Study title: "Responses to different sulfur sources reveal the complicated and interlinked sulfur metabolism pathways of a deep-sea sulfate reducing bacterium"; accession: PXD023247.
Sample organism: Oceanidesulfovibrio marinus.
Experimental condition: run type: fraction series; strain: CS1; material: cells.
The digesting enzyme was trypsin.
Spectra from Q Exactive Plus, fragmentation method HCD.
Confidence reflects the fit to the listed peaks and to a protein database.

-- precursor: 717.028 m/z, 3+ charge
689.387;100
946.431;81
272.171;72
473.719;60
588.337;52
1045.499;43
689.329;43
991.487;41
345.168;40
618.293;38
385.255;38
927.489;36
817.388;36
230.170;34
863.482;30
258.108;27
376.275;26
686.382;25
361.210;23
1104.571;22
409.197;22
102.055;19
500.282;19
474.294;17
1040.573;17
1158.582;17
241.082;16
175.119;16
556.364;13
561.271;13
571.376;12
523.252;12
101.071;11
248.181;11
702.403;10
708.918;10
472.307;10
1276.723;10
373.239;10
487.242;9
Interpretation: [TMT6plex]-DSEGAQEVIGTM[Oxidation]SVDIPR
Assignment confidence: very strong
Alternatives: nothing close
Mods: a TMT 6/10/11-plex tag on the N-terminus and oxidation on M12; Elemental formula: C86[13C]4H150N23[15N]O34S; Explained intensity: 58%; From protein: GAF domain-containing protein (DQK91_13385, A0A6P1ZES4); Residues: 135-152
Peaks accounted for: immonium Q (101.07), immonium E (102.06), y1 (175.12), tag ion (230.17), int(QE) (258.11), y2 (272.17), y3 (385.26), y9-18^2 (487.24), y4 (500.28), b3 (561.27), b4 (618.29), y6 (686.38), b5 (689.33), b6 (817.39), y9-64 (927.49), b7 (946.43), y9 (991.49), y10-64 (1040.57), b8 (1045.50), y10 (1104.57), b9 (1158.58)